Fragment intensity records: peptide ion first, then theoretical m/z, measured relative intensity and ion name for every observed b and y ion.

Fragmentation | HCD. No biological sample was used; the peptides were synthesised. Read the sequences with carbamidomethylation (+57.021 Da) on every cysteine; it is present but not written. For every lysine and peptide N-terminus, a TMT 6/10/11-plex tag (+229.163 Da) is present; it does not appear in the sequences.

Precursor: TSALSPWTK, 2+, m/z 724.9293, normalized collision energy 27
331.218	300	b1
376.276	310	y1
418.250	170	b2
477.323	220	y2
489.287	310	b3
602.371	599	b4
663.403	50	y3
689.403	929	b5
760.456	999	y4
847.488	450	y5
960.572	170	y6
972.535	100	b7
1031.609	90	y7
1073.583	80	b8
1118.641	180	y8

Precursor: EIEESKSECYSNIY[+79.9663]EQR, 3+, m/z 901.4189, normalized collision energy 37
175.119	789	y1
303.178	999	y2
359.213	779	b1
432.220	120	y3
472.297	320	b2
587.840	270	b6 2+
601.339	340	b3
631.356	210	b7 2+
675.250	190	y4
695.877	450	b8 2+
730.382	410	b4
775.892	320	b9 2+
788.334	130	y5
817.414	110	b5
857.424	250	b10 2+
900.940	460	b11 2+
902.377	100	y6
957.961	699	b12 2+
986.937	130	y13 2+
989.409	200	y7
1014.503	200	b13 2+
1051.459	50	y14 2+
1136.018	80	b14 2+
1152.472	110	y8
1172.522	110	y16 2+
1200.540	100	b15 2+
1264.569	200	b16 2+
1312.503	120	y9
1528.577	80	y11

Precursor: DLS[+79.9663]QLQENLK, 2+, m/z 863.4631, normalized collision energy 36
345.197	999	b1
376.276	619	y1
458.281	270	b2
489.360	260	y2
603.403	290	y3
732.445	210	y4
860.504	180	y5
973.588	110	y6
1101.646	40	y7

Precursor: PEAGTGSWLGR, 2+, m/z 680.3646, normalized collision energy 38
175.119	999	y1
232.140	250	y2
327.223	30	b1
338.182	60	y6 2+
345.224	150	y3
456.266	649	b2
527.303	200	b3
531.304	110	y4
584.324	150	b4
618.336	50	y5
675.357	120	y6
742.393	240	b6
776.405	50	y7
829.425	589	b7
833.426	190	y8
904.464	430	y9
1015.505	230	b8
1033.506	110	y10
1128.589	40	b9
1185.610	250	b10

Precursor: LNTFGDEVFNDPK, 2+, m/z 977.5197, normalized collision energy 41
343.254	170	b1
376.276	240	y1
457.297	180	b2
473.328	999	y2
558.345	120	b3
588.355	10	y3
705.413	50	b4
762.435	30	b5
849.467	10	y5
877.462	190	b6
1006.504	110	b7
1077.578	20	y7
1105.573	30	b8
1481.711	20	b11